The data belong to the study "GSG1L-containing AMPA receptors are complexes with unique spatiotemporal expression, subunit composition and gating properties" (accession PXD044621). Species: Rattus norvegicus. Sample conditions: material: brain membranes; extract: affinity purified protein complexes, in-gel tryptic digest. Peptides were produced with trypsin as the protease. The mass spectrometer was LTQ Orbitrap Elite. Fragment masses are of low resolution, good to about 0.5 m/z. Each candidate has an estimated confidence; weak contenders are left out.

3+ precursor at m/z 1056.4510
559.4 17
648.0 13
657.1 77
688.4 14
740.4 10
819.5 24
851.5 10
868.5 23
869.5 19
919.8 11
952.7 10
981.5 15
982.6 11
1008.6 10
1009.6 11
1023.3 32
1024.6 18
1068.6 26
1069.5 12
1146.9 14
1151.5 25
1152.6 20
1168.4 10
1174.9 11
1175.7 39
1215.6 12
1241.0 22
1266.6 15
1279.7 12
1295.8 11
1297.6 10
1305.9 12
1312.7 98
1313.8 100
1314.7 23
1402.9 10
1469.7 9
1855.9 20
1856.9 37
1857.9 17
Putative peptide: (fo)-C(cam)KLEEMGFQDSDGDSQPFSLQETYEAK (leaning); or C(cam)K(fo)LEEMGFQDSDGDSQPFSLQETYEAK (doubtful)
The doubt is over which residue is modified.
Protein match: Septin-8 (Septin8, B0BNF1)
Position in protein: 303-329
Organism: Rattus norvegicus
Precursor neutral mass: 3166.331 Da
Fragment annotation (best match):
b4 559.4
y11^2+ 657.1
b5 688.4
y6 740.4
b6 819.5
y7-NH3 851.5
y7 868.5
y8 981.5
y8 iso1 982.6
b8 1023.3
y9 1068.6
y9 iso1 1069.5
y20^2+ 1146.9
b9 1151.5
b9 iso1 1152.6
y21^2+ 1174.9
y10 1215.6
y22^2+ 1241.0
b10 1266.6
y11-NH3 1295.8
y11 1312.7
y11 iso1 1313.8
b16 1855.9